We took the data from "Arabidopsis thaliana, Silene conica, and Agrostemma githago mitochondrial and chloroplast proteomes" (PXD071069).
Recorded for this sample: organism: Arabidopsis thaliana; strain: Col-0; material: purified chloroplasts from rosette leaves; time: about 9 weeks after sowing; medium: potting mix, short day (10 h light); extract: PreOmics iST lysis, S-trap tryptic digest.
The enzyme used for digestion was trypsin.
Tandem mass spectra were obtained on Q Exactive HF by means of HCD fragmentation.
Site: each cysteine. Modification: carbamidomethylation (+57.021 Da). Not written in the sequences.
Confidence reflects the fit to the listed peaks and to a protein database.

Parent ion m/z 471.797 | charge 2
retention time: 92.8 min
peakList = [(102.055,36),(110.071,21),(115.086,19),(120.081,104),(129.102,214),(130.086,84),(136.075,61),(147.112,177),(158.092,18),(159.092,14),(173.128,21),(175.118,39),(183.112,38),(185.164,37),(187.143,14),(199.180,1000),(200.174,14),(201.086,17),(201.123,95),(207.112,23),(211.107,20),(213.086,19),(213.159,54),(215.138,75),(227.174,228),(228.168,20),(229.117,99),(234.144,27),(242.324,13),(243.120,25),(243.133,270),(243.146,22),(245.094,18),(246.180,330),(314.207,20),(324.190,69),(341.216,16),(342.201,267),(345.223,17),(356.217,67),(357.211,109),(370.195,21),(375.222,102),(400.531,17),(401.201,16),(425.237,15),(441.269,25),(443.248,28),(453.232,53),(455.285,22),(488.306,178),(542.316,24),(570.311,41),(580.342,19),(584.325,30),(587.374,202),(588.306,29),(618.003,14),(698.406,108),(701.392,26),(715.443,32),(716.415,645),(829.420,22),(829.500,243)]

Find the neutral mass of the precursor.
941.579 Da = 2 × (m/z − 1.00728).

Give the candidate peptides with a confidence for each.
LLEVLEVK (confidence 0.99)

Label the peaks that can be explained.
102.055 immonium E, 129.102 y1-H2O, 130.086 y1-NH3, 147.112 y1, 185.164 int(VL-CO), 199.180 a2, 201.123 int(EV-CO), 211.107 int(EV-H2O), 213.159 int(VL), 215.138 int(LE-CO), 227.174 b2, 228.168 y2-H2O, 229.117 int(EV), 243.133 int(LE), 246.180 y2, 324.190 int(LEV-H2O), 342.201 int(LEV), 356.217 b3, 357.211 y3-H2O, 375.222 y3, 441.269 int(VLEV), 455.285 b4, 488.306 y4, 587.374 y5, 698.406 y6-H2O, 716.415 y6, 829.500 y7

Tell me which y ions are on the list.
y1, y2, y3, y4, y5, y6 and y7.